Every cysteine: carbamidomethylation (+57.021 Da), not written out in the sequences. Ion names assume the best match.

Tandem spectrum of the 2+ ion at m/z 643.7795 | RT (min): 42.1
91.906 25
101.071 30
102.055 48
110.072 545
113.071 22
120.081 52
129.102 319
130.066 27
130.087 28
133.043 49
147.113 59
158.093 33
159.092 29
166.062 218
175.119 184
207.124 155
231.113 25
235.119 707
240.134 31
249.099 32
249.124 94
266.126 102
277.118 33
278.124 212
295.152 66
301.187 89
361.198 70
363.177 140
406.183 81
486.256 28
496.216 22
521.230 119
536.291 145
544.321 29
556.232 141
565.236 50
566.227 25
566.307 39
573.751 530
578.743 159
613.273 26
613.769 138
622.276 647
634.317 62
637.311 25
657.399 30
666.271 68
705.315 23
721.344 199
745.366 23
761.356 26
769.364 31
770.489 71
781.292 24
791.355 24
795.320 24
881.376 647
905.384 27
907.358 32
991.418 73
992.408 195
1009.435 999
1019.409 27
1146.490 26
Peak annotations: y1 = 175.119; y2 = 361.198; y3 = 521.230; y4 = 634.317; y5 = 721.344; y6 = 881.376; y7 = 1009.435; y8 = 1146.490; y8++ = 573.751; b2 = 278.124; b3 = 406.183; y1-NH3 = 158.093; y7-H2O = 991.418; y7-NH3 = 992.408; y7-H2O++ = 496.216; y8-NH3++ = 565.236; a1 = 113.071; internal-HQ = 266.126; immonium Q = 101.071; immonium H = 110.072; immonium C(cam) = 133.043; immonium W = 159.092
Best match: (carb)-PHQCSICWR
Probability: 99%
Modifications: carbamylation on the N-terminus
Chemical formula: C53H79N19O15S2
Precursor mass error: +0.0 ppm
Intensity explained: 52%
Bonds covered: 8 of 8
Source protein: Zinc finger and BTB domain-containing protein 20 (ZBTB20, Q9HC78)
Precursor neutral mass: 1285.544 Da

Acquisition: This one is from Homo sapiens. Sample details: strain: U2OS; treatment: untreated; time: 0 h; extract: His10-SUMO-2 conjugate purification (denaturing). Protease: trypsin. The fragments were produced by HCD.